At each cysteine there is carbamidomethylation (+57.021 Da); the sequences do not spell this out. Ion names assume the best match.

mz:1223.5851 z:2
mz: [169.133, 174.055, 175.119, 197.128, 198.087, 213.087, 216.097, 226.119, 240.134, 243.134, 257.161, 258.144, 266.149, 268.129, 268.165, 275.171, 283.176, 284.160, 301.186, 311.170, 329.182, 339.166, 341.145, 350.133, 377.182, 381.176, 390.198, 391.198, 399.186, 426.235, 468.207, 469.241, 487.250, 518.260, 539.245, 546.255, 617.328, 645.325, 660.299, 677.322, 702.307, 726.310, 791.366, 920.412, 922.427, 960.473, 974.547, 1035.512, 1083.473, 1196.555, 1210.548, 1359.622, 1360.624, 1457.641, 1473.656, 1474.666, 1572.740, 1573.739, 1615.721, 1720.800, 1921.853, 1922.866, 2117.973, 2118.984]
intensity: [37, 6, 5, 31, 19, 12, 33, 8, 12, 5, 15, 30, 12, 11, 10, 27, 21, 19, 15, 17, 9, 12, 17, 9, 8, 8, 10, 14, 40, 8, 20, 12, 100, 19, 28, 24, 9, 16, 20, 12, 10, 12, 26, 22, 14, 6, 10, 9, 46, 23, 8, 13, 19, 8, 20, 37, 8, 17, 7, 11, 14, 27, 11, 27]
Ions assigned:
275.171 → y2
390.198 → y3
487.250 → y4
677.322 → y5
791.366 → y6
920.412 → y7
1083.473 → y8
1196.555 → y9
1359.622 → y10
1473.656 → y11
1572.740 → y12
1921.853 → y15
2117.973 → y17
216.097 → b3
329.182 → b4
426.235 → b5
257.161 → y2-H2O
258.144 → y2-NH3
469.241 → y4-H2O
660.299 → y5-NH3
198.087 → b3-H2O
311.170 → b4-H2O
301.186 → a4
169.133 → internal PV-CO
197.128 → internal PV
213.087 → internal PD
266.149 → internal PVS-H2O
284.160 → internal PVS
341.145 → internal PDQ
350.133 → internal SDF
377.182 → internal VNY
391.198 → internal NYI
399.186 → internal PVSD
546.255 → internal PVSDF
645.325 → internal PVSDFV
1360.624 → y10 M+1
1922.866 → y15 M+1
2118.984 → y17 M+1
Proposed peptide: AGSLPVSDFVNYIYENW(kyn)PDQK [90%]
Mods: oxidation to kynurenine on W17
Formula: C112H160N26O36
Precursor mass error: +2.8 ppm
Bonds covered: 15 of 20
Protein: Probable butyrate kinase (buk, B5Y8N0)
Residues: 223-243
Neutral mass: 2445.156 Da
Residues the ladder does not order: A1-S3, S7-F9, Q20-K21

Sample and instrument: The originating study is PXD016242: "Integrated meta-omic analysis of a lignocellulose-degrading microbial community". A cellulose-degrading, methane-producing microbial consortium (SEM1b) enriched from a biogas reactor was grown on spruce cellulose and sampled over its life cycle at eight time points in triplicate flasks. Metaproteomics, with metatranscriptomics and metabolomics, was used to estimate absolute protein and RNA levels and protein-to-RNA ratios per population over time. Sample conditions: organism: SEM1b microbial consortium (Ruminiclostridium thermocellum, Coprothermobacter proteolyticus, Methanothermobacter thermautotrophicus and others); material: cells from culture; medium: spruce cellulose medium; time: 13 h. Enzyme: trypsin. Mass spectrometer Q Exactive, fragmentation HCD.